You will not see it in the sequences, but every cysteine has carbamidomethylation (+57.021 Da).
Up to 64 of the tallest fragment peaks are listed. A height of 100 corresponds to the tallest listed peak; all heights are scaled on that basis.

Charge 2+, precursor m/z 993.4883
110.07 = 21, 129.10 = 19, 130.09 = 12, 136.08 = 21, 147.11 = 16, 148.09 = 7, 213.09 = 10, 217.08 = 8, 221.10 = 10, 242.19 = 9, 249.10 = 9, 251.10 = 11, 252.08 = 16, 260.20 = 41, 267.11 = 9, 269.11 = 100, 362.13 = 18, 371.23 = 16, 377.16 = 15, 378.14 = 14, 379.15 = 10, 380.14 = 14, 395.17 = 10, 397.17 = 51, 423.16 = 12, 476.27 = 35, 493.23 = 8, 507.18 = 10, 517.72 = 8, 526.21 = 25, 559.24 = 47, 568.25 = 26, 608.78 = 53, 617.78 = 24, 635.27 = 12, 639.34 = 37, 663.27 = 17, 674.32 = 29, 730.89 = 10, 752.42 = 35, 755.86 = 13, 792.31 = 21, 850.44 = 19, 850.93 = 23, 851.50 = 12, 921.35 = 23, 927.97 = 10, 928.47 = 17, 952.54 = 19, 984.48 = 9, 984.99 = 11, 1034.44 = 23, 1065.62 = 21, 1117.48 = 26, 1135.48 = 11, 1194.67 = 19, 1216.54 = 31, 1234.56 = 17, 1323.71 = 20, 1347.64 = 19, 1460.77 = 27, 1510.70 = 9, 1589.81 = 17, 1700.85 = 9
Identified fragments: y1 +K 147.11; y2 +L 260.20; y4 +SE 476.27; y5 +Y 639.34; y6 +L 752.42; y7 +V 851.50; y8 +T 952.54; y9 +L 1065.62; y10 +E 1194.67; y11 +E 1323.71; y12 +H 1460.77; y12^2 730.89; y13 +E 1589.81; y15^2 +HQ 927.97; b2 +MH 269.11; b3 +Q 397.17; b4 +E 526.21; b5 +H 663.27; b6 +E 792.31; b7 +E 921.35; b8 +L 1034.44; b8^2 517.72; b9 +T 1135.48; b9^2 568.25; b10 +V 1234.56; b10^2 617.78; b11 +L 1347.64; b11^2 674.32; b12 +Y 1510.70; b12^2 755.86; y1-H2O 129.10; y1-NH3 130.09; y2-H2O 242.19; y3-H2O 371.23; y14-NH3 1700.85; y14-H2O^2 850.44; y14-NH3^2 850.93; b2-H2O 251.10; b3-H2O 379.15; b3-NH3 380.14; b9-H2O 1117.48; b9-H2O^2 559.24; b10-H2O 1216.54; b10-H2O^2 608.78; a5 635.27; precursor-H2O^2 984.48; int. SE 217.08; int. EH-H2O 249.10; int. EH 267.11; int. HQE-H2O 377.16; int. HQE 395.17; int. LYSE 493.23; immonium H 110.07; immonium Y 136.08; y15^2 13C 928.47; precursor-H2O^2 13C 984.99
What it could be:
1. MHQEHEELTVLYSELK (confidence 99%)
Modified residues: none
Molecular formula: C87H136N22O29S
Calculated mass: 1984.9564 Da
Intensity explained: 92%
From protein: Fc receptor-like protein 3 (FCRL3, Q96P31)
Location: 681-696
Taxon: Homo sapiens
Stretches of unproven order: S13-E14

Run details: This one is from Homo sapiens. Ions fragmented via HCD.